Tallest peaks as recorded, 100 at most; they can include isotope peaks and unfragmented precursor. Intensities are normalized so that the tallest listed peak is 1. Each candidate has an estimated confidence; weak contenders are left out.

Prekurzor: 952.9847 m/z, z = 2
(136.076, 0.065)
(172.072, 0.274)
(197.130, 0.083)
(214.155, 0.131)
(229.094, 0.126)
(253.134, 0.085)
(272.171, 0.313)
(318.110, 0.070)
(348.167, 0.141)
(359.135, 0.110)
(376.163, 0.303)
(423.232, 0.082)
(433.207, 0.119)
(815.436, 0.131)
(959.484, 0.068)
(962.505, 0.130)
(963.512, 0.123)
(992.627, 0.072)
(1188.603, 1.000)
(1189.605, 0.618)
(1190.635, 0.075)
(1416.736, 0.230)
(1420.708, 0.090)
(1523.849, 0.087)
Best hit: (carb)-QGFIDLPEFPFGLEPR (fairly confident, 90%)
PTMs: carbamylation on the N-terminus
Calculated mass: 1903.9468 Da
Mass error: +4.2 ppm
Matched intensity: 80%
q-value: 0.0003
Protein: Hcy-binding domain-containing protein (NEMVEDRAFT_v1g236455, A7RLS1)
Position in protein: 253-268
Peak identities: 1188.60 is y10; 1189.61 is y10 isotope; 272.17 is y2; 376.16 is b3; 172.07 is b1; 1416.74 is y12; 348.17 is a3; 815.44 is y7; 962.51 is y8; 229.09 is b2; 963.51 is y8 isotope; 433.21 is int GFID; 359.14 is b3-NH3

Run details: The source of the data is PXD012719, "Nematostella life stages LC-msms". The sample originates from Nematostella vectensis. Protease: trypsin. Acquisition: HCD on Q Exactive.